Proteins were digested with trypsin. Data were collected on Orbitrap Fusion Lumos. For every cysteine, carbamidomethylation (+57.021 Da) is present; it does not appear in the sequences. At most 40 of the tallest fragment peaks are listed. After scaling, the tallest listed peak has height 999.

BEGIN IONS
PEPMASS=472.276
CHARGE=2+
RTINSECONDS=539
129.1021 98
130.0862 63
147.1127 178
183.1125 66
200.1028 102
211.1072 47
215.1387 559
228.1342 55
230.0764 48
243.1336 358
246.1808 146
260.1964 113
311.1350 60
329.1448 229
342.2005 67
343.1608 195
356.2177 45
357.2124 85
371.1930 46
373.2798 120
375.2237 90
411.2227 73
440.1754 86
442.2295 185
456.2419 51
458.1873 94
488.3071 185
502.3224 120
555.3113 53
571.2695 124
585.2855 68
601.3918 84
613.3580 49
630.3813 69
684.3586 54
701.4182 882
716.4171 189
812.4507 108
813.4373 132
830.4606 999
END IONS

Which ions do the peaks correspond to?
147.1127: y1
260.1964: y2
373.2798: y3
502.3224: y4
630.3813: y5
701.4182: y6
830.4606: y7
243.1336: b2
442.2295: b4
571.2695: b5
684.3586: b6
129.1021: y1-H2O
130.0862: y1-NH3
613.3580: y5-NH3
812.4507: y7-H2O
813.4373: y7-NH3
215.1387: a2
200.1028: int AQ
311.1350: int EAQ-H2O
329.1448: int EAQ
356.2177: int ELL
371.1930: int QEL
458.1873: int EAQE

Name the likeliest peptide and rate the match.
IEAQELLK
Confidence: 99%
Another precursor seems to contribute: INDIIEVK (2+), giving b2 228.1342, y2 246.1808, b3 343.1608, y3 375.2237, b4 456.2419, y4 488.3071, y5 601.3918, y6 716.4171